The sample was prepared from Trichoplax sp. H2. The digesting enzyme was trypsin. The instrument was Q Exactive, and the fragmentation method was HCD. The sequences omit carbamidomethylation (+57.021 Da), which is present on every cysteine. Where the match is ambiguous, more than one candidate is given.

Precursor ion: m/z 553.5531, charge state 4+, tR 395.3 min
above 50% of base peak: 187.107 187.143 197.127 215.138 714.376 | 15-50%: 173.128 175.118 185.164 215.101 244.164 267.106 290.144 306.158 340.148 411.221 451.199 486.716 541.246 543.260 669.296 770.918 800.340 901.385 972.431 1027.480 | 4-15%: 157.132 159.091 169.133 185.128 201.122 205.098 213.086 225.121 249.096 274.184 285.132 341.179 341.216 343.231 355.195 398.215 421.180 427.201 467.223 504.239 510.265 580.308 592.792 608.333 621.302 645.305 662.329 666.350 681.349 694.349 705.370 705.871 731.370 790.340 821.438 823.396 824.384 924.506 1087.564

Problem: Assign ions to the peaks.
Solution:
244.164  y2 +PK
187.107  y3(2+) +E
510.265  y4 +H
924.506  y8
1087.564  y9 +Y
608.333  y10(2+) +K
714.376  y12(2+) +PD
770.918  y13(2+) +I
821.438  y14(2+) +T
355.195  y3-H2O
705.370  y12-H2O(2+)
705.871  y12-NH3(2+)
225.121  b2-H2O
340.148  b3-H2O
215.138  a2
341.179  internal PDK
504.239  internal PDKY

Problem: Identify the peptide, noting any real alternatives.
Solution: {"EIDVITIPDKYTTLVHEPK": "99%"}
Likely co-fragmented peptide: TVEHINEFGVLATMQNHDR (4+), giving y1 175.118, b2 201.122, y2 290.144, y3 427.201, b4 467.223, y4 541.246, b5 580.308, b6 694.349, y6 800.340, y7 901.385, y8 972.431, b9 1027.480